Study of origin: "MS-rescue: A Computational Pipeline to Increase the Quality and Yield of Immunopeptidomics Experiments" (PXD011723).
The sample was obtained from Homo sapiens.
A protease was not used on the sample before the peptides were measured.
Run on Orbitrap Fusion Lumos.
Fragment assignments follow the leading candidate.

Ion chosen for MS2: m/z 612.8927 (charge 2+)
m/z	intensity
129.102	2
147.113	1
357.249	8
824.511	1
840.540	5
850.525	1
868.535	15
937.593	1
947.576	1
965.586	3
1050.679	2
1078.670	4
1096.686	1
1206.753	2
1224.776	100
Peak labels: [(147.113, "y_1"), (357.249, "y_3"), (868.535, "b_7"), (965.586, "b_8"), (1078.670, "b_9"), (129.102, "y_1-H2O"), (850.525, "b_7-H2O"), (947.576, "b_8-H2O"), (840.540, "a_7"), (937.593, "a_8"), (1050.679, "a_9"), (1224.776, "precursor")]
Peptide call: RLKQQTIPLK (prob. 90%)
Explained intensity: 97%; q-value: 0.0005; Protein: HAUS augmin-like complex subunit 1 (HAUS1, Q96CS2); Position in protein: 226-235; Observed mass: 1223.771 Da